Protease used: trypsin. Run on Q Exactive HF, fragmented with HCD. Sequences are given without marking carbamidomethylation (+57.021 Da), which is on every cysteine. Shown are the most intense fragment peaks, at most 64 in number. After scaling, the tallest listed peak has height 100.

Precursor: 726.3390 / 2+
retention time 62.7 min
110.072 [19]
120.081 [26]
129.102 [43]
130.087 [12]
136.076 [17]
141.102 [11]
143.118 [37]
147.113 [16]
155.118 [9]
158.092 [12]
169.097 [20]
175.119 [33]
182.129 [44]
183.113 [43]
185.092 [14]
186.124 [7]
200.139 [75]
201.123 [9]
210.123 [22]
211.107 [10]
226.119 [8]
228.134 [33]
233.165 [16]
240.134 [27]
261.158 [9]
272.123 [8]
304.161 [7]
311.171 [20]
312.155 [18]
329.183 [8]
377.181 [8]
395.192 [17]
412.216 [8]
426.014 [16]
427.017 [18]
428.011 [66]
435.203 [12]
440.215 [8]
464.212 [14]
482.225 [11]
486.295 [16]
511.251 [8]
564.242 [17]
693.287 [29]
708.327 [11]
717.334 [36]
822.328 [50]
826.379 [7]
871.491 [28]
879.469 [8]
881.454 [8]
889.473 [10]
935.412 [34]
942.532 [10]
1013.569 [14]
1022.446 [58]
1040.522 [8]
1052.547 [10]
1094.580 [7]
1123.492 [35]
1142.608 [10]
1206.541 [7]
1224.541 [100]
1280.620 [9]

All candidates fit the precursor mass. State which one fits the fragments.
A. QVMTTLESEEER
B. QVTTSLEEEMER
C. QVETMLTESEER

Candidate B, QVTTSLEEEMER.

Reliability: very high, 99%
Annotation: 158.092 (y1-NH3) | 175.119 (y1) | 183.113 (int. VT-H2O) | 200.139 (a2) | 201.123 (int. VT) | 210.123 (b2-H2O) | 211.107 (b2-NH3) | 228.134 (b2) | 304.161 (y2) | 311.171 (b3-H2O) | 312.155 (b3-NH3) | 329.183 (b3) | 412.216 (b4-H2O) | 435.203 (y3) | 564.242 (y4) | 693.287 (y5) | 717.334 (parent-H2O 2+) | 822.328 (y6) | 935.412 (y7) | 1022.446 (y8) | 1123.492 (y9) | 1206.541 (y10-H2O) | 1224.541 (y10)